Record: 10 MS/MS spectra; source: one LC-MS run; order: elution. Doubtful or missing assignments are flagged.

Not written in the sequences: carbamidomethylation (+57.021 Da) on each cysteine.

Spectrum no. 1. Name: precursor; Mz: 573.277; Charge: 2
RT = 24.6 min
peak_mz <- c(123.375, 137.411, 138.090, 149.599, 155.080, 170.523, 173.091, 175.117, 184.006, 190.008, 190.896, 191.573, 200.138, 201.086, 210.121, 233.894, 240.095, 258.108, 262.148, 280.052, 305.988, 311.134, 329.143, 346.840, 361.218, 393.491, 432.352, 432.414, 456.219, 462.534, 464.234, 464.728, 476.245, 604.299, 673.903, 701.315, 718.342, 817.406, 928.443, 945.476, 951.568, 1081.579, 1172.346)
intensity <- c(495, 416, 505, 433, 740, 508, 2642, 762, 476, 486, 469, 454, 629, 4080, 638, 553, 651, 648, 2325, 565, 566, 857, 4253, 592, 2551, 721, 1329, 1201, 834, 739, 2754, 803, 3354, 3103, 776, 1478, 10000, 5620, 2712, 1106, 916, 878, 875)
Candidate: AEQVNQDVSR - 99%
Calculated mass: 1144.5473 Da | Stretches of unproven order: A1-E2
Labelled peaks: [(718.342, "y6"), (817.406, "y7"), (329.143, "b3"), (201.086, "b2"), (476.245, "y4"), (604.299, "y5"), (464.234, "y8-H2O++"), (928.443, "y8-NH3"), (173.091, "a2"), (361.218, "y3"), (262.148, "y2"), (701.315, "y6-NH3"), (945.476, "y8"), (311.134, "b3-H2O"), (464.728, "y8-NH3++"), (175.117, "y1"), (240.095, "internal-EQ-H2O"), (258.108, "internal-EQ")]

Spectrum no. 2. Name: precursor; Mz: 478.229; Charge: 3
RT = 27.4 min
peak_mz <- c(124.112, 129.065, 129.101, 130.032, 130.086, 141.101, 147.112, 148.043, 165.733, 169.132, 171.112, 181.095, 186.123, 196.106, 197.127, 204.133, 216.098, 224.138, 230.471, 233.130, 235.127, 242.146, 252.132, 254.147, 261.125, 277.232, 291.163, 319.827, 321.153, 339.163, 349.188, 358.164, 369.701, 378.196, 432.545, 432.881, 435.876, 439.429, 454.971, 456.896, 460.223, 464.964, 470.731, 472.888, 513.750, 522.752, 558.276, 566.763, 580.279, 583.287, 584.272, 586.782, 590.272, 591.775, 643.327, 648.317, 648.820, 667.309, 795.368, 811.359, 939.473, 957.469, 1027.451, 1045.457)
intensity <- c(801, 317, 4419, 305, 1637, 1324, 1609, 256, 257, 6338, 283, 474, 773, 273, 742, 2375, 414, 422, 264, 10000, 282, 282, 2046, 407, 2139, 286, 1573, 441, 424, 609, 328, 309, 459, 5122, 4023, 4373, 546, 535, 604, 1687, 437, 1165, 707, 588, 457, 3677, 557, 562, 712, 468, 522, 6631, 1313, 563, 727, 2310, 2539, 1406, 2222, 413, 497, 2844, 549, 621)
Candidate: M(+15.99)LGASPNRPDSSGK - 99%
Calculated mass: 1431.6776 Da | Stretches of unproven order: P6-R8
Labelled peaks: [(233.130, "a2"), (586.782, "y12++"), (378.196, "y4"), (129.101, "y1-H2O"), (522.752, "y10++"), (957.469, "y9"), (204.133, "y2"), (261.125, "b2"), (456.896, "precursor-CH4SO+++"), (130.086, "y1-NH3"), (147.112, "y1"), (291.163, "y3"), (667.309, "internal-PNRPDS"), (590.272, "y6"), (186.123, "y2-H2O"), (197.127, "b2-CH4SO"), (643.327, "y13++"), (580.279, "internal-PNRPD"), (470.731, "b9++"), (558.276, "y11++"), (513.750, "y10-H2O++"), (216.098, "internal-GAS"), (254.147, "b3-CH4SO"), (129.065, "internal-GA"), (171.112, "internal-LG"), (242.146, "internal-LGA")]

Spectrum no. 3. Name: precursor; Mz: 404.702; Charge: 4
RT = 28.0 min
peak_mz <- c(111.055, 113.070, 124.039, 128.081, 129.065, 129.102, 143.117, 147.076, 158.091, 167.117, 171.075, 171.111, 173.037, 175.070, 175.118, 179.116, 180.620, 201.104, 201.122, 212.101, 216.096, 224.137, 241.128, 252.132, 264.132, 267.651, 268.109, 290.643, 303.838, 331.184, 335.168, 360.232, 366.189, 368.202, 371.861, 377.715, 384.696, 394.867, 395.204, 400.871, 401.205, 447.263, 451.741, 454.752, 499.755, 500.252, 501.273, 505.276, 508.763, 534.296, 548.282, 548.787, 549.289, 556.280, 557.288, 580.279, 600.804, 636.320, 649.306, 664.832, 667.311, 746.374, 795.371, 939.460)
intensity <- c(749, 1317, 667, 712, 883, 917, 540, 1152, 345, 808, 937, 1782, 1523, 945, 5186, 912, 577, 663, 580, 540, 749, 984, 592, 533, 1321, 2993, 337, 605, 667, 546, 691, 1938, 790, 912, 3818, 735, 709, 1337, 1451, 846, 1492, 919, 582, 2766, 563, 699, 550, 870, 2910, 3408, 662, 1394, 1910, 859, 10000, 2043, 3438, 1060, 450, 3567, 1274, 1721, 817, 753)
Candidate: (+43.01)-MLGASPNRPDSSGKR - 99%
Calculated mass: 1614.7896 Da | Stretches of unproven order: M1-L2, P9-D10, G13-K14
Labelled peaks: [(557.288, "y10++"), (175.118, "y1"), (371.861, "y10+++"), (664.832, "y13++"), (600.804, "y11++"), (534.296, "y5"), (267.651, "y5++"), (508.763, "y9++"), (580.279, "internal-PNRPD"), (360.232, "y3"), (171.111, "internal-LG"), (746.374, "y7"), (667.311, "internal-PNRPDS"), (147.076, "internal-SS-CO"), (636.320, "y12++"), (224.137, "y4++"), (175.070, "internal-SS"), (447.263, "y4"), (368.202, "internal-PNR"), (129.065, "internal-GA"), (400.871, "y11+++"), (216.096, "internal-GAS"), (500.252, "y9-NH3++"), (548.282, "y10-H2O++"), (451.741, "y8++"), (180.620, "y3++"), (499.755, "y9-H2O++"), (143.117, "internal-LG-CO"), (212.101, "internal-PN"), (158.091, "y1-NH3")]

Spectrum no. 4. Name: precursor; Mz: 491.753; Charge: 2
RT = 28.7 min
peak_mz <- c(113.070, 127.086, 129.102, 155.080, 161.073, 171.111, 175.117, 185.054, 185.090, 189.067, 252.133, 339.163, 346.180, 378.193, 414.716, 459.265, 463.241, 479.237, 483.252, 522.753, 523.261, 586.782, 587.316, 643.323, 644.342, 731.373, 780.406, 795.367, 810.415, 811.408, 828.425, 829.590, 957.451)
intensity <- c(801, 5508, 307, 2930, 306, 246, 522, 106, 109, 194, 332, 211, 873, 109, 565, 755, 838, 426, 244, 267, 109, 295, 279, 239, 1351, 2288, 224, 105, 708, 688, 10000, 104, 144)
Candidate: GPPSGQIGNR - 99%
Calculated mass: 981.4992 Da | Stretches of unproven order: G8-N9
Labelled peaks: [(828.425, "y8"), (127.086, "a2"), (155.080, "b2"), (731.373, "y7"), (644.342, "y6"), (346.180, "y3"), (463.241, "y9++"), (459.265, "y4"), (810.415, "y8-H2O"), (414.716, "y8++"), (175.117, "y1"), (252.133, "b3"), (587.316, "y5"), (171.111, "internal-IG"), (483.252, "internal-PSGQI"), (339.163, "b4"), (185.090, "internal-PS")]

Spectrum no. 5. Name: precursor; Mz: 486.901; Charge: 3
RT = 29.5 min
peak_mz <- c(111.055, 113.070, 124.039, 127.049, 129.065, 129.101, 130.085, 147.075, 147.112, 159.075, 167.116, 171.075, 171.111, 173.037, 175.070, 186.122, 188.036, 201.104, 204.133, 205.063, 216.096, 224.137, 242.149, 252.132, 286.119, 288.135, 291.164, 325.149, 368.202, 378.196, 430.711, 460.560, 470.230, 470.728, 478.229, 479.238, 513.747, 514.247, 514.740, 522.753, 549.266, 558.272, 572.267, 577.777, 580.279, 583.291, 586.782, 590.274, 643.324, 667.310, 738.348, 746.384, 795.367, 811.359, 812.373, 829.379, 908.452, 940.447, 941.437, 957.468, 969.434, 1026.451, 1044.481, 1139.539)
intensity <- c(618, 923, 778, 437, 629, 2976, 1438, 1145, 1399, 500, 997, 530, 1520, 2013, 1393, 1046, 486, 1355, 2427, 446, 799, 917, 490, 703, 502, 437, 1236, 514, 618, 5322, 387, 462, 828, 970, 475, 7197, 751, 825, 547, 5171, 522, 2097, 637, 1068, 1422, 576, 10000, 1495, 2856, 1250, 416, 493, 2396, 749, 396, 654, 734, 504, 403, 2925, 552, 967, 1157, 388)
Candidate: (+42.01)-MLGASPNRPDSSGK - 99%
Calculated mass: 1457.6933 Da | Stretches of unproven order: N7-R8, P9-D10
Labelled peaks: [(586.782, "y12++"), (479.238, "y9++"), (378.196, "y4"), (522.753, "y10++"), (129.101, "y1-H2O"), (957.468, "y9"), (643.324, "y13++"), (204.133, "y2"), (558.272, "y11++"), (171.111, "internal-LG"), (590.274, "y6"), (130.085, "y1-NH3"), (580.279, "internal-PNRPD"), (147.112, "y1"), (175.070, "internal-SS"), (667.310, "internal-PNRPDS"), (291.164, "y3"), (147.075, "internal-SS-CO"), (577.777, "y12-H2O++"), (186.122, "y2-H2O"), (470.728, "y9-NH3++"), (470.230, "y9-H2O++"), (514.247, "y10-H2O++ isotope"), (216.096, "internal-GAS"), (513.747, "y10-H2O++"), (572.267, "y6-H2O"), (129.065, "internal-GA"), (368.202, "internal-PNR"), (549.266, "y11-H2O++"), (940.447, "y9-NH3"), (159.075, "internal-AS"), (242.149, "internal-LGA"), (430.711, "y8++")]

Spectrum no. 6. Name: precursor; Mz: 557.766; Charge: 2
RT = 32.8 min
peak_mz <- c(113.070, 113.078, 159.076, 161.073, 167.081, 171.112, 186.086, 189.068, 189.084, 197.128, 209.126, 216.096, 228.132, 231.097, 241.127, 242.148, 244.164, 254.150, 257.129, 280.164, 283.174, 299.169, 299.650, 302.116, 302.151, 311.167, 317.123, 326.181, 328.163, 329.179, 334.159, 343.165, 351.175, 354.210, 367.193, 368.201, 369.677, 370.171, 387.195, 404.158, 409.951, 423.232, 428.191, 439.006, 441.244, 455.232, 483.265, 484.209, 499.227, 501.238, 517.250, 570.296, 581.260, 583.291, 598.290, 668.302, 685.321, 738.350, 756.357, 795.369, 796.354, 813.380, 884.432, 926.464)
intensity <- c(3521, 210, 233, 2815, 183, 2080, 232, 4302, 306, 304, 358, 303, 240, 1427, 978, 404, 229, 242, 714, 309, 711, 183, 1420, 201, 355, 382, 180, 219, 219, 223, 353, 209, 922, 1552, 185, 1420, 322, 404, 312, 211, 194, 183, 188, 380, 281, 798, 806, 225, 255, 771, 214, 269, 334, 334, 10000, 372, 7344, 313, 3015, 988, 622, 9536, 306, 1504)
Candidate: GMLGASPNRPD - 99%
Calculated mass: 1113.5237 Da | Stretches of unproven order: G1-M2, P10-D11
Labelled peaks: [(598.290, "y5"), (813.380, "y8"), (685.321, "y6"), (189.068, "b2"), (756.357, "y7"), (161.073, "a2"), (171.112, "internal-LG"), (926.464, "y9"), (231.097, "y2"), (299.650, "y5++"), (368.201, "internal-PNR"), (795.369, "y8-H2O"), (455.232, "internal-SPNR"), (501.238, "y4"), (796.354, "y8-NH3"), (242.148, "internal-LGA"), (370.171, "y3-NH3"), (668.302, "y6-NH3"), (302.151, "b3"), (334.159, "y6-H2O++"), (581.260, "y5-NH3"), (369.677, "y7-H2O++"), (738.350, "y7-H2O"), (387.195, "y3"), (884.432, "b9"), (216.096, "internal-GAS"), (499.227, "b6-H2O"), (159.076, "internal-AS"), (484.209, "y4-NH3"), (329.179, "internal-LGAS"), (343.165, "y6++")]

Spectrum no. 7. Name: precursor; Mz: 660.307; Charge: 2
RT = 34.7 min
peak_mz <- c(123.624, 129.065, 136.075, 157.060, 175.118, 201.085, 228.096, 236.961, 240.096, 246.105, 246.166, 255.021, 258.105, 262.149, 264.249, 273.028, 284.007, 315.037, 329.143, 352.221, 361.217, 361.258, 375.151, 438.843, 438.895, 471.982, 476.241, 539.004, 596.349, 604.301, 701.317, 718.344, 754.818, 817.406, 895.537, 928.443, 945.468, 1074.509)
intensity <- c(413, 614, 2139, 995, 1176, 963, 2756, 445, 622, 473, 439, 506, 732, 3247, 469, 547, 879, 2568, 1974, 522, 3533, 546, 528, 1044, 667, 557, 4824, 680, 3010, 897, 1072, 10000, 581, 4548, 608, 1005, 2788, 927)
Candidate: SSAEQVNQDVSR - 99%
Calculated mass: 1318.6113 Da | Stretches of unproven order: S1-A3
Labelled peaks: [(718.344, "y6"), (476.241, "y4"), (817.406, "y7"), (361.217, "y3"), (262.149, "y2"), (945.468, "y8"), (228.096, "b3-H2O"), (329.143, "internal-AEQ"), (175.118, "y1"), (701.317, "y6-NH3"), (928.443, "y8-NH3"), (157.060, "b2-H2O"), (201.085, "internal-AE"), (1074.509, "y9"), (604.301, "y5"), (258.105, "internal-EQ"), (240.096, "internal-EQ-H2O"), (375.151, "b4"), (246.105, "b3")]

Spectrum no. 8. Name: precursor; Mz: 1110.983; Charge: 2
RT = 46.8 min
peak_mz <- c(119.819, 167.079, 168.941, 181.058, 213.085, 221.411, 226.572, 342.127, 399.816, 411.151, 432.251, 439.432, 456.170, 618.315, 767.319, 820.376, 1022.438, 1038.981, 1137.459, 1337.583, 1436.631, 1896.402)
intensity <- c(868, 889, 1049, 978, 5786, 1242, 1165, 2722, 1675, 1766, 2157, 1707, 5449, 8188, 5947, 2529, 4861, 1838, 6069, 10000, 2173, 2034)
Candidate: QSPDEN(+0.98)LVSLDSDSDGELGSR - 50% or Q(+0.98)SPDENLVSLDSDSDGELGSR - 40%
Labelled peaks for the leading candidate: [(1337.583, "y13"), (618.315, "y6"), (1137.459, "y11"), (767.319, "b7-H2O"), (213.085, "internal-PD"), (1022.438, "y10"), (342.127, "internal-PDE"), (820.376, "y8"), (1436.631, "y14"), (432.251, "y4"), (411.151, "b4-NH3")]

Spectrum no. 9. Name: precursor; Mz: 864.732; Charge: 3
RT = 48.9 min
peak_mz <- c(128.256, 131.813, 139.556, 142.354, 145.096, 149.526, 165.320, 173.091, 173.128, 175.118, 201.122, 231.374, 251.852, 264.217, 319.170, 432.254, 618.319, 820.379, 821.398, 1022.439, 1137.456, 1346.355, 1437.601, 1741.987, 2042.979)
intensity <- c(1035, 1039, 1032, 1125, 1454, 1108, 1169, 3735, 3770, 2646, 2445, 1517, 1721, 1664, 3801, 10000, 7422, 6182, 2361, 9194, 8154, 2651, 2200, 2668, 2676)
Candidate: TALSQSPDENLVSLDSDSDGELGSR - 90%
Calculated mass: 2591.1835 Da | Stretches of unproven order: T1-A2, L3-L14, S16-D17, S18-D19, G20-E21, G23-S24
Labelled peaks: [(432.254, "y4"), (1022.439, "y10"), (1137.456, "y11"), (618.319, "y6"), (820.379, "y8"), (319.170, "y3"), (173.128, "internal-LS-CO"), (173.091, "b2"), (175.118, "y1"), (201.122, "internal-LS"), (145.096, "a2")]

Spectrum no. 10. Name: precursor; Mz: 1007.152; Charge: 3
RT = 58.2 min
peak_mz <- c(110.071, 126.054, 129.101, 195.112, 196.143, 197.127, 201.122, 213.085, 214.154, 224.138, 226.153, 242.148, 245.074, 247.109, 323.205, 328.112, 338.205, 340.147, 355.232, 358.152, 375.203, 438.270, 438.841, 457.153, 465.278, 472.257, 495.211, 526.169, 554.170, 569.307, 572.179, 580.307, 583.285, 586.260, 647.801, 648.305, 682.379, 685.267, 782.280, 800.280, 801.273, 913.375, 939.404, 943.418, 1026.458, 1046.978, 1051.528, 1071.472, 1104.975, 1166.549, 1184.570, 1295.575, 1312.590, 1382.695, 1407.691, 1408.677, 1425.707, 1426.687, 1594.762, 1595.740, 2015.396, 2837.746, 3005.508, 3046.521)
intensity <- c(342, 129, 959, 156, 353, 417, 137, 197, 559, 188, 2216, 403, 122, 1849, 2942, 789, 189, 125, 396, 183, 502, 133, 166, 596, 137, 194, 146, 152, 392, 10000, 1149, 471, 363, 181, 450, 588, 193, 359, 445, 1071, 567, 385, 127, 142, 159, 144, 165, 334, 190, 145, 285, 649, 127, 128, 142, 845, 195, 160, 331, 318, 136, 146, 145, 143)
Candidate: QLLQDGYHLDEIPDDEDLDLIPPKPM - 90%
Calculated mass: 3018.4532 Da | Stretches of unproven order: Q1-L2, Q4-I12, P13-I21, P25-M26
Labelled peaks: [(569.307, "y5"), (323.205, "internal-PPK"), (226.153, "internal-PK"), (247.109, "y2"), (572.179, "internal-PDDED"), (1408.677, "b12-NH3"), (328.112, "internal-PDD"), (1295.575, "b11-NH3"), (457.153, "internal-PDDE"), (648.305, "b11-H2O++ isotope"), (214.154, "a2"), (375.203, "y3"), (580.307, "b5-H2O"), (647.801, "b11-H2O++"), (242.148, "b2"), (355.232, "b3"), (583.285, "b10-H2O++"), (685.267, "internal-PDDEDL"), (110.071, "imm(H)"), (1594.762, "y14"), (213.085, "internal-PD"), (472.257, "y4"), (338.205, "b3-NH3"), (224.138, "b2-H2O"), (358.152, "internal-GYH"), (1426.687, "b25-H2O++"), (195.112, "internal-PP"), (1166.549, "b10-NH3"), (1407.691, "b12-H2O"), (465.278, "b4-H2O"), (245.074, "internal-DE")]

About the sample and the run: Source organism: Homo sapiens. Fragmentation type: HCD.